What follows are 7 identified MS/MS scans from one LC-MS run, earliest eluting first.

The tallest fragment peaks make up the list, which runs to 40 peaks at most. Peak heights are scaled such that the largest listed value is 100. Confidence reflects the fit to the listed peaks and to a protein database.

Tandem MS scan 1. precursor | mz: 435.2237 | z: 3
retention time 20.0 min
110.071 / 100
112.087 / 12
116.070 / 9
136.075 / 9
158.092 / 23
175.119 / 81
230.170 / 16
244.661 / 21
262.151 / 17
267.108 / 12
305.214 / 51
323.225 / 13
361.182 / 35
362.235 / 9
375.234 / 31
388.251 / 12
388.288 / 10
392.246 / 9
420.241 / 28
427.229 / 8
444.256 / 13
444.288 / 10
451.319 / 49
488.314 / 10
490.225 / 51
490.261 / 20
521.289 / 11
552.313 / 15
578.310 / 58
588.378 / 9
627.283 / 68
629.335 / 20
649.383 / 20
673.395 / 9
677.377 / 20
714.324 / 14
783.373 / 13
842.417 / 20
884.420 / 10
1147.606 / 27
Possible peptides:
1. (+304.21)-DTGVHEGER - 99%
Annotated peaks: 110.07 immonium H | 175.12 y1 | 627.28 y5 | 578.31 b3 | 490.23 y4 | 305.21 whole tag | 361.18 y3 | 420.24 b1 | 158.09 y1-NH3 | 649.38 a4 | 677.38 b4 | 783.37 y7 | 267.11 int HE | 112.09 immonium R-NH3 | 521.29 b2 | 884.42 y8 | 392.25 a1

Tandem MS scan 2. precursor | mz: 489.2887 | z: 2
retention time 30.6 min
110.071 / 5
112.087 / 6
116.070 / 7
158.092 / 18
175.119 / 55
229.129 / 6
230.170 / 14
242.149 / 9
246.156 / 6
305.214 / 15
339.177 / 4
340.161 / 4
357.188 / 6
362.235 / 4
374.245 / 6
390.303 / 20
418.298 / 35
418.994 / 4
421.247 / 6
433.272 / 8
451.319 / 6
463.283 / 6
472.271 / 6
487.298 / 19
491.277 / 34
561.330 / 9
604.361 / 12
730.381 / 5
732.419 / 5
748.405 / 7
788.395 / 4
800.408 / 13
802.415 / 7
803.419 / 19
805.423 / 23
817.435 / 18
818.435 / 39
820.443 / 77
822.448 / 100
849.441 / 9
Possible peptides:
1. (+304.21)-GEVAAAR - 90%
Annotated peaks: 175.12 y1 | 491.28 b2 | 487.30 y5 | 158.09 y1-NH3 | 305.21 whole tag | 242.15 int VAA | 229.13 y2-NH3 | 463.28 a2 | 112.09 immonium R-NH3 | 246.16 y2 | 732.42 b5 | 362.24 b1

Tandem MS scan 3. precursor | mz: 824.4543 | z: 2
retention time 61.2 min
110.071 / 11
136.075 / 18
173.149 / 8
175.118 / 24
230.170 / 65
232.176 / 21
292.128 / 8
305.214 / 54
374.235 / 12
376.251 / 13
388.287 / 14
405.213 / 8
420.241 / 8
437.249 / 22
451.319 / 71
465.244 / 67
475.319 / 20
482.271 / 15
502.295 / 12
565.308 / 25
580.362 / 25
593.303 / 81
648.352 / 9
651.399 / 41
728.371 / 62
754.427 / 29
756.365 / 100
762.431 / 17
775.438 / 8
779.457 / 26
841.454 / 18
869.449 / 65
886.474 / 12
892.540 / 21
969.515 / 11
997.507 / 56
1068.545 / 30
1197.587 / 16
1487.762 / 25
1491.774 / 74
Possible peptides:
1. (+304.21)-C(+57.02)QYLQAEK(+304.21) - 99%
Annotated peaks: 756.37 b3 | 593.30 b2 | 451.32 y1 | 465.24 b1 | 869.45 b4 | 728.37 a3 | 997.51 b5 | 305.21 whole tag | 651.40 y3 | 1068.55 b6 | 779.46 y4 | 565.31 a2 | 580.36 y2 | 437.25 a1 | 892.54 y5 | 841.45 a4 | 136.08 immonium Y | 762.43 y4-NH3 | 1197.59 b7 | 969.52 a5 | 405.21 int QYL | 292.13 int QY

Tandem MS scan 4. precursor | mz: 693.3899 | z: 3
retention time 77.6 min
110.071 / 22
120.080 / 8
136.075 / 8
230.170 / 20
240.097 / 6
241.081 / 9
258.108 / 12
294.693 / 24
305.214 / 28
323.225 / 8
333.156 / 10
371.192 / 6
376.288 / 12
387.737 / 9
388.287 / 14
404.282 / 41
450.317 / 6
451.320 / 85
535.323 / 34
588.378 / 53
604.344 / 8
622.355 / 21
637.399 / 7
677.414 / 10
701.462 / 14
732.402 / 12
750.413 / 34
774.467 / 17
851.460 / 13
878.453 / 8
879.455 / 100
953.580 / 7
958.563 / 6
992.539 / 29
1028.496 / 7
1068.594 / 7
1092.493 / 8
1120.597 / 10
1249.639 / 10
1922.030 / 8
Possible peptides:
1. (+304.21)-VMSQEIQEQLHK(+304.21) - 99%
Annotated peaks: 879.46 b5 | 451.32 y1 | 588.38 y2 | 404.28 b1 | 750.41 b4 | 535.32 b2 | 992.54 b6 | 305.21 whole tag | 294.69 y2²⁺ | 110.07 immonium H | 622.36 b3 | 701.46 y3 | 851.46 a5 | 258.11 int QE | 732.40 b4-H2O | 376.29 a1 | 1249.64 b8 | 1120.60 b7 | 604.34 b3-H2O | 240.10 int QE-H2O | 958.56 y5 | 371.19 int QEI

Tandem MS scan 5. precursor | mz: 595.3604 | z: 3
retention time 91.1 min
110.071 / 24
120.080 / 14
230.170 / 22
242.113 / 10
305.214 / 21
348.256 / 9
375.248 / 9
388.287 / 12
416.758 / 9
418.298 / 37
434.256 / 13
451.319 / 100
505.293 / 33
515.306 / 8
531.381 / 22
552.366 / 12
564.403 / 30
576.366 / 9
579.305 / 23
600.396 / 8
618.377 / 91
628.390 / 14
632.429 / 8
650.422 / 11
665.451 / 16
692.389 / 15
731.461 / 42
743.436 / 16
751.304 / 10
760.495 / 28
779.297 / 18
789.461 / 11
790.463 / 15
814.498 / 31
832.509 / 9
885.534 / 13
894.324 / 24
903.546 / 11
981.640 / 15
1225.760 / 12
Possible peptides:
1. (+304.21)-EALITASETLK(+304.21) - 99%
Annotated peaks: 451.32 y1 | 618.38 b3 | 731.46 b4 | 505.29 b2 | 814.50 b5-H2O | 564.40 y2 | 305.21 whole tag | 665.45 y3 | 434.26 b1 | 885.53 b6-H2O | 903.55 b6 | 832.51 b5

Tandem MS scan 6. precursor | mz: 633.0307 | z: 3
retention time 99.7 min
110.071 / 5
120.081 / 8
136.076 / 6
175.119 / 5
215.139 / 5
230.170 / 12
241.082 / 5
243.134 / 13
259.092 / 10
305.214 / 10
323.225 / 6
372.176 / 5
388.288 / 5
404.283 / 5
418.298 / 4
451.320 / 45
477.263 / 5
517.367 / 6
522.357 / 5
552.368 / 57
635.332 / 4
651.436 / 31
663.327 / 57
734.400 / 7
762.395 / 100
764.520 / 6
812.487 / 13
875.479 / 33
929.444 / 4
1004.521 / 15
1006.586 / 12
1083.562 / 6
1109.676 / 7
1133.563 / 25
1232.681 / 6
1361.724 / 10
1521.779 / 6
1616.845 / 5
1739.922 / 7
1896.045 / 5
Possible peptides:
1. (+304.21)-GDGEVLEEIVTK(+304.21) - 99%
Annotated peaks: 762.40 b5 | 552.37 y2 | 663.33 b4 | 451.32 y1 | 875.48 b6 | 651.44 y3 | 1133.56 b8 | 1004.52 b7 | 243.13 int LE | 305.21 whole tag | 259.09 int EE | 734.40 a5 | 764.52 y4 | 241.08 int EE-H2O | 477.26 b2 | 215.14 int LE-CO | 372.18 int LEE | 635.33 a4

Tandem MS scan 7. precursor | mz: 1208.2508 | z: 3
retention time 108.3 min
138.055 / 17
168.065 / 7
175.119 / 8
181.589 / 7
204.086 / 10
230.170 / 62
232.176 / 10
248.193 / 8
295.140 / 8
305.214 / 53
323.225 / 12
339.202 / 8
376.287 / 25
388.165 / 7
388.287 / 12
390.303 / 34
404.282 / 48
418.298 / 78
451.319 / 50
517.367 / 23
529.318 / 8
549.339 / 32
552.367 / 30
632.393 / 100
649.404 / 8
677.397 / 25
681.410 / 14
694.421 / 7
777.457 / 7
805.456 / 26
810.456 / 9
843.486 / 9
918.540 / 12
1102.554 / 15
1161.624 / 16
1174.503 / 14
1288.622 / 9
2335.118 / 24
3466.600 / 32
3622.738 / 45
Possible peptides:
1. (+304.21)-LMQQLQDLEEC(+57.02)REELDADEYEETK(+304.21) - 99%
Annotated peaks: 418.30 b1 | 305.21 whole tag | 451.32 y1 | 3622.74 parent | 390.30 a1 | 549.34 b2 | 552.37 y2 | 805.46 b4 | 677.40 b3 | 2335.12 b16 | 1161.62 b7 | 1102.55 y6 | 681.41 y3 | 918.54 b5 | 810.46 y4 | 1288.62 y8 | 649.40 a3 | 388.17 int MQQ | 777.46 a4

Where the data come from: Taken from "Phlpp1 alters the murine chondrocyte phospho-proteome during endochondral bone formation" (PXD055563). The sample is from Mus musculus. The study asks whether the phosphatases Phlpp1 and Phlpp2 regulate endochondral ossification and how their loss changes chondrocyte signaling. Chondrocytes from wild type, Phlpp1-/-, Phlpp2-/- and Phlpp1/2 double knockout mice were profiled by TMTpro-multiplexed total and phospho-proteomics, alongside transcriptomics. The sample: material: chondrocytes; extract: total protein (unenriched); fraction: 05. Protease used: trypsin. Which instrument? Orbitrap Fusion Lumos.